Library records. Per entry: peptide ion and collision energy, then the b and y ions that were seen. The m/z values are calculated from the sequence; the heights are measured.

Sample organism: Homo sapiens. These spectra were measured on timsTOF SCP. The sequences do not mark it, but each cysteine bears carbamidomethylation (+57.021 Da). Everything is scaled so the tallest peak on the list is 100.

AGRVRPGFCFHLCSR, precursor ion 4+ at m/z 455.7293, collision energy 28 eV
262.151;15 y(2)
268.136;46 y(4)^2
270.672;16 b(5)^2
285.167;15 b(3)
336.666;17 y(5)^2
347.709;34 b(7)^2
384.235;12 b(4)
421.243;36 b(8)^2
422.182;63 y(3)
490.215;17 y(7)^2
501.259;24 b(9)^2
535.266;100 y(4)
540.336;5 b(5)
563.750;23 y(8)^2
574.793;20 b(10)^2
637.389;10 b(6)
643.322;18 b(11)^2
672.325;21 y(5)
694.411;15 b(7)
768.372;13 y(12)^2
819.393;5 y(6)
979.424;14 y(7)
1001.510;12 b(9)

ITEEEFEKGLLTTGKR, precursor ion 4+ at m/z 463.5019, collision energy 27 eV
360.235;61 y(3)
461.283;92 y(4)
487.311;82 y(9)^2
562.331;48 y(5)
675.415;42 y(6)
788.499;24 y(7)
818.931;100 y(14)^2
845.520;47 y(8)

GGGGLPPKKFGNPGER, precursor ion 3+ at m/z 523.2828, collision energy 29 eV
229.093;36 b(4)
361.183;20 y(3)
452.735;6 y(8)^2
458.236;31 y(4)
498.785;62 b(11)^2
516.783;37 y(9)^2
565.309;25 y(10)^2
572.279;33 y(5)
613.836;100 y(11)^2
629.300;41 y(6)
698.888;20 y(13)^2
727.399;36 y(14)^2
776.369;18 y(7)
904.464;30 y(8)
1032.558;14 y(9)

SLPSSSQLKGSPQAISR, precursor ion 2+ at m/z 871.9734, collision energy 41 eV
671.383;100 y(6)
758.416;43 y(7)
815.437;95 y(8)
943.532;44 y(9)
985.531;17 b(10)
1056.616;73 y(10)
1358.739;32 y(13)

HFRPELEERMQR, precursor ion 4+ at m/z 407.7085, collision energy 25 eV
285.135;35 b(2)
295.663;83 y(4)^2
303.178;69 y(2)
334.169;66 b(5)^2
360.185;79 y(5)^2
390.711;75 b(6)^2
424.706;66 y(6)^2
434.218;65 y(3)
441.236;43 b(3)
455.233;100 b(7)^2
481.248;35 y(7)^2
545.769;90 y(8)^2
594.296;98 y(9)^2
597.804;59 b(9)^2
667.331;47 b(5)
1038.500;33 b(8)

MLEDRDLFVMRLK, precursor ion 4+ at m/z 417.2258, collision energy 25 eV
416.298;100 y(3)
547.338;31 y(4)
646.407;68 y(5)
646.861;86 y(10)^2
711.382;68 y(11)^2
793.475;83 y(6)

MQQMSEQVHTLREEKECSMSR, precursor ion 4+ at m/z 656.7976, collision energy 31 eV
260.106;94 b(2)
388.165;87 b(3)
393.191;45 y(3)
480.223;37 y(4)
519.205;11 b(4)
640.254;55 y(5)
656.293;97 y(10)^2
657.302;100 b(11)^2
712.835;80 y(11)^2
763.359;82 y(12)^2
769.297;29 y(6)
831.888;19 y(13)^2
881.422;64 y(14)^2
897.392;62 y(7)
945.451;62 y(15)^2
1053.489;50 y(17)^2
1155.477;44 y(9)

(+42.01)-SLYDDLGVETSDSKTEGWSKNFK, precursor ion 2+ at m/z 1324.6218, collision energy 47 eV
406.197;96 b(3)
408.224;37 y(3)
623.351;42 y(5)
636.251;100 b(5)
749.335;46 b(6)
905.425;62 b(8)
995.495;94 y(8)
1096.542;98 y(9)

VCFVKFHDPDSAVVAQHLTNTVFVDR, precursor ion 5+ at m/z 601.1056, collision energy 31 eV
260.106;4 b(2)
290.146;8 y(2)
389.214;9 y(3)
391.207;9 b(6)^2
407.175;9 b(3)
506.243;10 b(4)
517.250;6 b(8)^2
536.283;100 y(4)
623.290;22 b(10)^2
634.338;15 b(5)
635.351;13 y(5)
665.349;9 y(11)^2
666.806;12 b(11)^2
702.324;13 b(12)^2
736.399;10 y(6)
751.858;14 b(13)^2
781.407;9 b(6)
801.393;7 b(14)^2
835.455;6 y(15)^2
836.911;6 b(15)^2
951.489;5 y(8)
1033.492;11 b(8)

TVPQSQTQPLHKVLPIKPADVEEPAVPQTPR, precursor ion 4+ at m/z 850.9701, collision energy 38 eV
272.172;35 y(2)
299.669;77 y(5)^2
373.219;68 y(3)
433.248;50 y(8)^2
598.331;100 y(5)
669.338;7 y(12)^2
697.399;45 y(6)
742.373;40 b(7)
753.383;30 y(14)^2
768.436;29 y(7)
779.441;43 b(14)^2
865.489;15 y(8)
994.532;33 y(9)
1032.602;23 b(19)^2
1123.574;14 y(10)

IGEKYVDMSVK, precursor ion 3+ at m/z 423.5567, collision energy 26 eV
246.181;43 y(2)
333.213;35 y(3)
428.250;33 b(4)
464.254;45 y(4)
578.289;100 y(10)^2
579.281;43 y(5)
591.314;31 b(5)
678.349;84 y(6)
690.382;45 b(6)
841.412;32 y(7)